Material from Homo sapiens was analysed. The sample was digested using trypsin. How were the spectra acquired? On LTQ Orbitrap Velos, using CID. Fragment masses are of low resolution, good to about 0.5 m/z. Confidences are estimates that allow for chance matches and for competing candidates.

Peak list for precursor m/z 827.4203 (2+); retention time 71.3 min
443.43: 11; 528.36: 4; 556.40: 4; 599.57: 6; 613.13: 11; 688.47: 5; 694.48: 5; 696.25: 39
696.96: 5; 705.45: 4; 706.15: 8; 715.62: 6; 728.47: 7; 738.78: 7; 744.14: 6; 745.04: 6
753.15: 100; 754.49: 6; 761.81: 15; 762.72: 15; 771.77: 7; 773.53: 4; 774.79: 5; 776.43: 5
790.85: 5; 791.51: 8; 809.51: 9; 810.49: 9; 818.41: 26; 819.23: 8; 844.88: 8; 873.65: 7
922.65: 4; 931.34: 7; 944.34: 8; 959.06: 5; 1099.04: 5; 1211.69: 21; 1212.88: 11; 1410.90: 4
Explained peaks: 443.43 -> y4 or b4, 528.36 -> a5, 556.40 -> b5, 613.13 -> b6, 818.41 -> parent-H2O^2, 1211.69 -> y12 or b12
Putative IDs:
1. FPTPLGPENSGNPTLL (55%)
2. something else (45%)
Observed mass: 1652.826 Da